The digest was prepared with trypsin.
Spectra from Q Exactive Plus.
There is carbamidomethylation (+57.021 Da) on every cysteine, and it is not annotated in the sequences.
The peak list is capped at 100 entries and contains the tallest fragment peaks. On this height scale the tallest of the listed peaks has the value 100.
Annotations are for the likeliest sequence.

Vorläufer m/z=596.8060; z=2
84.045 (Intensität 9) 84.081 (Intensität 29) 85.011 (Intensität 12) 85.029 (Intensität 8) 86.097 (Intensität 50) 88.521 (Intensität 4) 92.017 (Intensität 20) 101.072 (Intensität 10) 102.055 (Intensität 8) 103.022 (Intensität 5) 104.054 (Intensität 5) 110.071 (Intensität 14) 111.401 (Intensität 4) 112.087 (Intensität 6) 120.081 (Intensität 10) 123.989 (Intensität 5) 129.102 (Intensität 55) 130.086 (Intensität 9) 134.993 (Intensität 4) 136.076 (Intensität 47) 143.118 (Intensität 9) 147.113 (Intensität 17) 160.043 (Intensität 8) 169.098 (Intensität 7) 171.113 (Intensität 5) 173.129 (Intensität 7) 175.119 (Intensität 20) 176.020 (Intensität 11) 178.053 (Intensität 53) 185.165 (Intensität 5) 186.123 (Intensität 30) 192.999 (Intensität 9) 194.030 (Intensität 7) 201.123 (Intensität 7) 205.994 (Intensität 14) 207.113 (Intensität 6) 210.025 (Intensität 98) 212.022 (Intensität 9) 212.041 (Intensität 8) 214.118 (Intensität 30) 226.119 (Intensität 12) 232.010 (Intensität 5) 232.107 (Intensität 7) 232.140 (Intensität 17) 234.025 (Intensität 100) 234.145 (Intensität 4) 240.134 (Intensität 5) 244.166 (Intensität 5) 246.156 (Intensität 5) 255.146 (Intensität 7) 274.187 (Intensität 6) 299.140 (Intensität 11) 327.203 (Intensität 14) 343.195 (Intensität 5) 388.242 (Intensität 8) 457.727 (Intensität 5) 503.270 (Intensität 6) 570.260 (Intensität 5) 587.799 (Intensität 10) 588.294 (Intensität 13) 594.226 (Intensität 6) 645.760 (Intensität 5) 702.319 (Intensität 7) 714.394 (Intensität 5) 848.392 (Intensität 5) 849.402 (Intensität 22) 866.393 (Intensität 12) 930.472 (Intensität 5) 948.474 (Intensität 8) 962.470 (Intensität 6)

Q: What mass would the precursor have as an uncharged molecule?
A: From (m/z − 1.00728) × 2 we get 1191.597 Da.

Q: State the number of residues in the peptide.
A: The peptide has 10 residues.

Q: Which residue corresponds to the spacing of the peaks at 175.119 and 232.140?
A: With a residue mass of 57.021, glycine (G) matches the gap of 57.021.

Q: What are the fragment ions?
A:
  175.119 y1+ +R
  232.140 y2+ +G
  388.242 y3+ +R
  503.270 y4+ +D
  214.118 b2+ +NV
  327.203 b3+ +I
  702.319 y6-NH3+
  962.470 y8-NH3+
  186.123 a2+
  587.799 precursor-H2O++
  588.294 precursor-NH3++
  84.045 Imm-E-H2O
  86.097 Imm-L/I
  102.055 Imm-E
  112.087 Imm-R-NH3
  120.081 Imm-F

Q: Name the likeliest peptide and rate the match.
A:
1. NVIFSEDRGR	very strong

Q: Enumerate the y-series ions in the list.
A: y1, y2, y3 and y4.